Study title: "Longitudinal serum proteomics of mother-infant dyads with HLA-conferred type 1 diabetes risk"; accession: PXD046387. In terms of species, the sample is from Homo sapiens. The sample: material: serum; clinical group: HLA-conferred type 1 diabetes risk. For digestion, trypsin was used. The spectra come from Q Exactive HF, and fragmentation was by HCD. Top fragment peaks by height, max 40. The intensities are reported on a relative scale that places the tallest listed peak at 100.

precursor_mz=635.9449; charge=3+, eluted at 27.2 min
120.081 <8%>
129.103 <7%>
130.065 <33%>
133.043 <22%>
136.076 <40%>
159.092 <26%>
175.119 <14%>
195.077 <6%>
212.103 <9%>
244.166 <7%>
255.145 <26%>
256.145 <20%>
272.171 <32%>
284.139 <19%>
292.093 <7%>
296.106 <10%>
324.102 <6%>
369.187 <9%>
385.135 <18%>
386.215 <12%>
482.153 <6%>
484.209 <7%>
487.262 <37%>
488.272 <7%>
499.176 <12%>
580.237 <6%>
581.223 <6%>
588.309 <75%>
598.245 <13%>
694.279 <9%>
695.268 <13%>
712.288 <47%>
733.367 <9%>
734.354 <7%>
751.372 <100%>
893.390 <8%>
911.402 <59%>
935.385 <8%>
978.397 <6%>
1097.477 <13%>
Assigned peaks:
175.12 → y1
272.17 → y2
386.22 → y3
487.26 → y4
588.31 → y5
751.37 → y6
911.40 → y7
1097.48 → y8
212.10 → b2
499.18 → b5
598.25 → b6
712.29 → b8
255.15 → y2-17
369.19 → y3-17
733.37 → y6-18
893.39 → y7-18
195.08 → b2-17
482.15 → b5-17
580.24 → b6-18
581.22 → b6-17
694.28 → b8-18
695.27 → b8-17
978.40 → b10-17
256.15 → int. PW-28
284.14 → int. PW
296.11 → int. C[+57.0215]Y-28
324.10 → int. C[+57.0215]Y
385.14 → int. PDGD
133.04 → imm(C(cam))
136.08 → imm(Y)
159.09 → imm(W)
Assignment: NPDGDVGGPWC[+57.0215]YTTNPR
Match confidence: 99%
Elemental formula: C81H116N24O28S
Calculated mass: 1904.8112 Da
Mass error: +0.9 ppm
Intensity explained: 88%
Backbone bonds with an ion: 12 of 16
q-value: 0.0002
Protein: Plasminogen (PLG, P00747)
Residues: 533-549
Neutral mass: 1904.813 Da